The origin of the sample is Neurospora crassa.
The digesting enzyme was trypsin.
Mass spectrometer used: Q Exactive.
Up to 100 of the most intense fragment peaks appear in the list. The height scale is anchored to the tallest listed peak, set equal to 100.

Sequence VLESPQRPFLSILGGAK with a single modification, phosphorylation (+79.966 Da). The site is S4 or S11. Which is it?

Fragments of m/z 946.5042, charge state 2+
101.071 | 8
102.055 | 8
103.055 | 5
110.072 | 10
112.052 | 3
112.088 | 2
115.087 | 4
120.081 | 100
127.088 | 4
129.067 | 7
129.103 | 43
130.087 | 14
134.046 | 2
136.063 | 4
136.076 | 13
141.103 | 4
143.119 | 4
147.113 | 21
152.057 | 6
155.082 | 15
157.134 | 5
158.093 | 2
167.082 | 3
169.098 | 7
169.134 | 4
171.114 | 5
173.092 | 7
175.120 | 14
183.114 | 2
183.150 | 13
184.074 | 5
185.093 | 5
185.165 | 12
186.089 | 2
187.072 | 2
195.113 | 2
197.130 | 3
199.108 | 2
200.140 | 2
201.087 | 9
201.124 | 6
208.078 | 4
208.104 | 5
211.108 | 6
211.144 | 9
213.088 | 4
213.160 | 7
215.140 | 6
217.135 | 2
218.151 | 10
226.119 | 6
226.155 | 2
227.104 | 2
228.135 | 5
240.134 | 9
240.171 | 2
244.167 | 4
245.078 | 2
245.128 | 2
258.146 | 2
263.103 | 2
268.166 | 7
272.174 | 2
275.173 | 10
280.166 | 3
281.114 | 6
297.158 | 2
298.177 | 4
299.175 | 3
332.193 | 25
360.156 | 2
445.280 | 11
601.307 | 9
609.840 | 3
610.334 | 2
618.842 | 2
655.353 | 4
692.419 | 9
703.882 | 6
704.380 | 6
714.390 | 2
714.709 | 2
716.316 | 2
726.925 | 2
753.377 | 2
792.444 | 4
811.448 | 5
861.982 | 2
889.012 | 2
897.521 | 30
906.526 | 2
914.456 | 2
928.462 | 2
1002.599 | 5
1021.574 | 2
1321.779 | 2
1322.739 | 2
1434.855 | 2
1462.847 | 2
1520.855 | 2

On the basis of y13++ at 692.419 and y10+ at 1002.599, the site that fits is S4, not S11. The site is S4, and the peptide is written VLES(ph)PQRPFLSILGGAK.

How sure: 99%
Fragment ions: 147.113 is y1+; 218.151 is y2+; 275.173 is y3+; 332.193 is y4+; 445.280 is y5+; 1002.599 is y10+; 692.419 is y13++; 213.160 is b2+; 129.103 is y1-H2O+; 130.087 is y1-NH3+; 200.140 is y2-H2O+; 201.124 is y2-NH3+; 258.146 is y3-NH3+; 726.925 is y14-H3PO4++; 792.444 is b7-H3PO4+; 618.842 is b11-H3PO4++; 1462.847 is b13-H3PO4+; 185.165 is a2+; 897.521 is precursor-H3PO4++; 129.067 is internal GA; 143.119 is internal LG-CO; 171.114 is internal LG; 186.089 is internal GGA; 217.135 is internal PF-CO; 226.119 is internal PQ; 228.135 is internal LGG; 245.128 is internal PF; 299.175 is internal LGGA; 101.071 is Q immonium; 102.055 is E immonium; 112.088 is R-NH3 immonium; 120.081 is F immonium